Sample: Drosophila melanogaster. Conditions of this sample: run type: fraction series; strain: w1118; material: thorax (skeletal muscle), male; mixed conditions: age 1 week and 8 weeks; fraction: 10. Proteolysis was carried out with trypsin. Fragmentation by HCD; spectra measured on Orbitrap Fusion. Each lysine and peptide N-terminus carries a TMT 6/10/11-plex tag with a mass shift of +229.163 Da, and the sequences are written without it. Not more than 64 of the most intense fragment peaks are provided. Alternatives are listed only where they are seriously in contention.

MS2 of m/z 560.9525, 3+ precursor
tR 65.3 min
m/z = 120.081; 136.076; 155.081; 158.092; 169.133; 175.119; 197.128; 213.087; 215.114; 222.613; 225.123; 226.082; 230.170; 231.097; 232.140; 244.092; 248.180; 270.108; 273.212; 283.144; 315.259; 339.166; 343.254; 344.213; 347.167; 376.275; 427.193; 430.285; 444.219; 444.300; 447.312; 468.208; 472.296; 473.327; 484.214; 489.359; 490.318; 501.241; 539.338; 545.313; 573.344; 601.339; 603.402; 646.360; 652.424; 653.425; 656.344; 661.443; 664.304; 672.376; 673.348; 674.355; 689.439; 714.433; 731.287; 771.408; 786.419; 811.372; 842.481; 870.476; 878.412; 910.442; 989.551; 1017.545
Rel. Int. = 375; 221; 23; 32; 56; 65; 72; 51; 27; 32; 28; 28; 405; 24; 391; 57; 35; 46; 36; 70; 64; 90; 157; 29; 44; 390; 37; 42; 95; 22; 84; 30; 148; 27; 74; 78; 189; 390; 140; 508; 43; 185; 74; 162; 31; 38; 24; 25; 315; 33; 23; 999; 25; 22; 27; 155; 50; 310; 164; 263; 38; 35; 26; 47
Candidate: LSDEPVFYGPDGR [99%]
Modifications: only the fixed ones
Calculated monoisotopic mass: 1679.8358 Da
Share of listed intensity explained: 73%
Cleavages seen: 12 of 12
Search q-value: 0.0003
Source protein: SD01637p (Paip1, Q7K581)
Labelled peaks: imm F at 120.081, imm Y at 136.076, internal GP at 155.081, y1-17 at 158.092, internal PV-28 at 169.133, y1 at 175.119, internal PV at 197.128, internal PD at 213.087, y2-17 at 215.114, y4^2 at 222.613, tag ion at 230.170, y2 at 232.140, internal GPD at 270.108, a1 at 315.259, b1 at 343.254, y3 at 347.167, y4-17 at 427.193, b2 at 430.285, y4 at 444.219, y5-17 at 484.214, y5 at 501.241, b3 at 545.313, a4 at 646.360, b4-18 at 656.344, y6 at 664.304, b4 at 674.355, b5 at 771.408, y7 at 811.372, a6 at 842.481, b6 at 870.476, y8 at 910.442, a7 at 989.551, b7 at 1017.545